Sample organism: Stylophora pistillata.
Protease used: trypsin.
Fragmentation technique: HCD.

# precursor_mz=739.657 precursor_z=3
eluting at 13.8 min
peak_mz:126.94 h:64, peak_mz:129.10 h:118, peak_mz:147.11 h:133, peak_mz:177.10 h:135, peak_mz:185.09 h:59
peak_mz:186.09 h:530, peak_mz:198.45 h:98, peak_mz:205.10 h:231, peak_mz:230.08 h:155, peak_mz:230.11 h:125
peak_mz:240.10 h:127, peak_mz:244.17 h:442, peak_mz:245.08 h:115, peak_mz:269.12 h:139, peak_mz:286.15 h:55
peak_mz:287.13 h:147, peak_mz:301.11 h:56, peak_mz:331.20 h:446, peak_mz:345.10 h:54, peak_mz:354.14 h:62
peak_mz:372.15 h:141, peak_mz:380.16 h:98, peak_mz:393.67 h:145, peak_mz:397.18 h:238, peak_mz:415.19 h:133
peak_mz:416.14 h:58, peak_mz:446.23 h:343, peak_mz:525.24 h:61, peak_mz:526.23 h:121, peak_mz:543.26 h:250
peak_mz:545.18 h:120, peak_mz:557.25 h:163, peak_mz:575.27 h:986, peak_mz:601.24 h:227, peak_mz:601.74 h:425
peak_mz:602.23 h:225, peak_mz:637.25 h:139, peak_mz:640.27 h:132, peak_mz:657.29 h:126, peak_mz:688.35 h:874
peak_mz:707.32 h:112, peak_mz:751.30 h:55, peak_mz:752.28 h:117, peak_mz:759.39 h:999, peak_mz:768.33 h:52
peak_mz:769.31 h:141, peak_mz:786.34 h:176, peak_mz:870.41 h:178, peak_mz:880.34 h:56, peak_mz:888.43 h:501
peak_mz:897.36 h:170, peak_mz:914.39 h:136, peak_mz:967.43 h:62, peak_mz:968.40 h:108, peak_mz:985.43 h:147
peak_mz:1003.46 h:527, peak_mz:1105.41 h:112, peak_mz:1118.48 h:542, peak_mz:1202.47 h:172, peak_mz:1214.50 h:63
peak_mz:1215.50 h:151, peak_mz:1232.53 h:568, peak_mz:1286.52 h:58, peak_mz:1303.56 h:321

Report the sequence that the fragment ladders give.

The neutral mass is 2215.949 Da for the 3+ precursor at m/z 739.657.

Start at 19.018 (water plus a proton) and follow the y series from the C-terminus:
y1 147.11: +128.09 = K
y2 244.17: +97.06 = P
y3 331.20: +87.03 = S
y4 446.23: +115.03 = D
y5 575.27: +129.04 = E
y6 688.35: +113.08 = L/I
y7 759.39: +71.04 = A
y8 888.43: +129.04 = E
y9 1003.46: +115.03 = D
y10 1118.48: +115.02 = D
y11 1232.53: +114.05 = N
y12 1303.56: +71.03 = A
Gap between the last y ion and the whole peptide (MH+): 913.40 = a stretch that the mass alone does not identify

Starting from a proton (1.007), the b series reads from the N-terminus:
b2 186.09: +185.08 = a gap consistent with A + N, or G + Q
b3 287.13: +101.04 = T
b4 415.19: +128.06 = Q
b5 543.26: +128.07 = Q
b6 657.29: +114.03 = N
b7 786.34: +129.05 = E
b8 914.39: +128.05 = Q
b9 985.43: +71.04 = A
b11 1214.50: +229.07 = a gap consistent with D + N

What the steps support is (185.08 Da)TQQNEQANDDEALEDSPK; they leave the rest open. Each L may be isoleucine.

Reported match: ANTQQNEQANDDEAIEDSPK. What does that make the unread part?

- AN: calculated 185.080, observed 185.08
The peptide's calculated mass is 2215.947 Da.

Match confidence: almost certain
Fragment annotation: 759.39 is y7, 575.27 is y5, 688.35 is y6, 1232.53 is y11, 1118.48 is y10, 186.09 is b2, 1003.46 is y9, 888.43 is y8, 331.20 is y3, 244.17 is y2, 446.23 is y4, 1303.56 is y12, 543.26 is b5, 397.18 is b4-H2O, 870.41 is y8-H2O, 786.34 is b7, 897.36 is b8-NH3, 557.25 is y5-H2O, 230.08 is int. ND, 1215.50 is y11-NH3, 985.43 is b9, 287.13 is b3, 372.15 is int. QNE, 769.31 is b7-NH3, 269.12 is b3-H2O, 914.39 is b8, 147.11 is y1, 415.19 is b4, 640.27 is b6-NH3, 657.29 is b6, 230.11 is int. TQ, 526.23 is b5-NH3, 129.10 is y1-H2O, 245.08 is int. DE, 968.40 is b9-NH3, 1214.50 is b11, 354.14 is int. QNE-H2O, 967.43 is b9-H2O, 525.24 is b5-H2O, 185.09 is int. SP, 1286.52 is y12-NH3, 416.14 is int. ANDD, 301.11 is int. AND, 345.10 is int. NDD, 768.33 is b7-H2O